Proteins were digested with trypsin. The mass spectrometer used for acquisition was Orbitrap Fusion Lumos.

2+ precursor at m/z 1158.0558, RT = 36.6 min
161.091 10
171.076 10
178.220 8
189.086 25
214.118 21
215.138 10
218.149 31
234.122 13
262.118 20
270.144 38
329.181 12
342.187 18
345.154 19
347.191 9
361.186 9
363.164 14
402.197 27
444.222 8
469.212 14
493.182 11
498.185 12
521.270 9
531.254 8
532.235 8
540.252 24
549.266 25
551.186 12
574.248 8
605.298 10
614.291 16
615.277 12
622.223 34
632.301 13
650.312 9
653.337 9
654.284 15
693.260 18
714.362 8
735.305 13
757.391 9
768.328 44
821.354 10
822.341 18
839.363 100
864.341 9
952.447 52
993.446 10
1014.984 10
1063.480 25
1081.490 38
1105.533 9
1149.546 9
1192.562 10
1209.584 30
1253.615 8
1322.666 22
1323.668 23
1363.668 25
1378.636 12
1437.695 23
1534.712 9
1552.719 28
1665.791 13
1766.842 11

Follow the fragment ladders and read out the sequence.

For precursor m/z 1158.0558 and charge 2+: neutral mass 2314.097 Da.

y series from the C-terminal end, starting value H2O + H+ (19.018):
y2 218.149: +199.131 = tentatively A + K, order unknown
y3 347.191: +129.042 = E
y4 498.185: +150.994 = C(+47.98)
y5 654.284: +156.099 = R
y6 768.328: +114.044 = N
y7 839.363: +71.035 = A
y8 952.447: +113.084 = L/I
y9 1081.490: +129.043 = E
y10 1209.584: +128.094 = K
y11 1322.666: +113.082 = L/I
y12 1437.695: +115.029 = D
y13 1552.719: +115.024 = D
y14 1665.791: +113.072 = L/I
y15 1766.842: +101.051 = T
Final y -> MH+: 548.26 = an unresolved gap

b ladder, read from the N-terminal end, beginning with a proton (1.007):
b2 189.086: +188.079 = tentatively G + M, or S + T, order unknown
b4 402.197: +213.111 = tentatively G + R, or N + V, order unknown
b5 549.266: +147.069 = F
b6 650.312: +101.046 = T
b(n) 993.446: +343.134 = an unresolved gap
b(n) 1363.668: +370.222 = an unresolved gap

That gives <188.079><213.111>FTLDDLKELANRC[Trioxidation]E<199.131>; these steps do not settle the rest. Leu and Ile weigh the same, so both are written L.

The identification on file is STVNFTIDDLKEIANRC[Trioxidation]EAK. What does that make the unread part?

188.079 Da is ST, whose residues add up to 188.080.
213.111 Da is VN, whose residues add up to 213.111.
199.131 Da is AK, whose residues add up to 199.132.
Its calculated mass is 2314.111 Da, and the precursor gives 2314.097.

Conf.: 0.90
Annotated peaks: 161.09 is a(2); 171.08 is b(2)-H2O; 189.09 is b(2); 214.12 is internal-VN; 215.14 is internal-TI; 218.15 is y(2); 234.12 is internal-NF-CO; 262.12 is internal-NF; 270.14 is b(3)-H2O; 329.18 is y(3)-H2O; 342.19 is internal-ANR; 345.15 is internal-NFT-H2O; 347.19 is y(3); 361.19 is internal-VNF; 363.16 is internal-NFT; 402.20 is b(4); 493.18 is internal-ANRC[Trioxidation]; 498.19 is y(4); 521.27 is a(5); 531.25 is b(5)-H2O; 532.24 is b(5)-NH3; 549.27 is b(5); 551.19 is internal-NRC[Trioxidation]E; 605.30 is y(10)^2; 632.30 is b(6)-H2O; 650.31 is b(6); 654.28 is y(5); 768.33 is y(6); 821.35 is y(7)-H2O; 822.34 is y(7)-NH3; 839.36 is y(7); 952.45 is y(8); 993.45 is b(9); 1063.48 is y(9)-H2O; 1081.49 is y(9); 1105.53 is y(19)-H2O^2; 1149.55 is precursor-NH3^2; 1192.56 is y(10)-NH3; 1209.58 is y(10); 1322.67 is y(11); 1323.67 is y(11) iso1; 1363.67 is b(12); 1437.70 is y(12); 1534.71 is y(13)-H2O; 1552.72 is y(13); 1665.79 is y(14); 1766.84 is y(15)